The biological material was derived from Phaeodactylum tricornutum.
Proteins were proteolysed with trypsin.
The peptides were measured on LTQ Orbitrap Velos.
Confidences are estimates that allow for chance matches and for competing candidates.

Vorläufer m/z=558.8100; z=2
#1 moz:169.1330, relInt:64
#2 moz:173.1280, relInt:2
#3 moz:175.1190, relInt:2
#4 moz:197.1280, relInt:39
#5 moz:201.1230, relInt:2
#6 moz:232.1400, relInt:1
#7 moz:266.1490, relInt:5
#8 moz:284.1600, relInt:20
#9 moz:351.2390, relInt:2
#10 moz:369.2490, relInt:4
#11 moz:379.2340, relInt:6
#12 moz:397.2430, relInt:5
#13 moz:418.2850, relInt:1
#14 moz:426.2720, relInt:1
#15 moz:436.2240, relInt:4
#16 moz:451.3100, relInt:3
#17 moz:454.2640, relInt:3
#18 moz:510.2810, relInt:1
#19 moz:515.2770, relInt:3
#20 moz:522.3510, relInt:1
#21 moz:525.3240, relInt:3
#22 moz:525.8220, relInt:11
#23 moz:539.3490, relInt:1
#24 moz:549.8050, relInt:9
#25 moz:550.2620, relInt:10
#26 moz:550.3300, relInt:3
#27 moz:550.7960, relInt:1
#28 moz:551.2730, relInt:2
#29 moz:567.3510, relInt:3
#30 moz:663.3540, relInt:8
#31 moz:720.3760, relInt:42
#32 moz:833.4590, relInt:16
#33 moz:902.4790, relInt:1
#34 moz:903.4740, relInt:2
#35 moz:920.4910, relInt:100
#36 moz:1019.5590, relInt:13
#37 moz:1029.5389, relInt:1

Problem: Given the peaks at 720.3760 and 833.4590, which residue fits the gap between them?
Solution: The distance between the peaks is 113.0830, which fits the residue mass of leucine or isoleucine (L/I), 113.0841.

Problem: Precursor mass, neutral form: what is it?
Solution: Subtract 1.00728 from the m/z and multiply the result by 2: 1115.605 Da.

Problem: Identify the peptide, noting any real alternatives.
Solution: {"PVSLGINGFGR": 0.99}

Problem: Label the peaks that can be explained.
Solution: 920.4910 is y9; 169.1330 is a2; 720.3760 is y7; 197.1280 is b2; 284.1600 is b3; 833.4590 is y8; 1019.5590 is y10; 549.8050 is precursor-H2O(2+); 663.3540 is y6; 379.2340 is b4-H2O; 397.2430 is b4; 266.1490 is b3-H2O; 369.2490 is a4; 436.2240 is y4; 454.2640 is b5; 567.3510 is b6; 173.1280 is SL-CO internal; 175.1190 is y1; 201.1230 is SL internal; 232.1400 is y2; 902.4790 is y9-H2O; 539.3490 is a6; 510.2810 is y10(2+); 426.2720 is a5

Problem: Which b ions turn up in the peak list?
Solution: b2, b3, b4, b5 and b6.